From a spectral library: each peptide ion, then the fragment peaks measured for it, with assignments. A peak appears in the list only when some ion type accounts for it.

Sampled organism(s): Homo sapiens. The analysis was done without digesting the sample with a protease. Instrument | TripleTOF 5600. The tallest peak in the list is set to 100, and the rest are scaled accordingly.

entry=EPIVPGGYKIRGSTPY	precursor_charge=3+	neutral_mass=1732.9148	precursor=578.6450
#peak_mz,Relative,assignment
136.0770,8.6,Imm-Y
209.0920,34.0,b2-H2O
212.1010,14.0,internal PGG
279.1310,100.0,y2
322.1760,24.4,b3-H2O
375.1690,8.4,internal PGGY
421.2390,41.3,b4-H2O
680.3400,17.6,y6
754.4150,23.0,y14++
793.4220,32.2,y7
921.5270,29.5,y8
1084.5920,11.1,y9
1141.5890,20.0,y10
1198.6360,39.2,y11
1277.6710,15.1,y12-H2O
1295.6820,31.5,y12
1394.7380,64.8,y13
1437.7830,61.0,b14-H2O
1733.9320,23.9,parent
$$$$
Probability: 0.99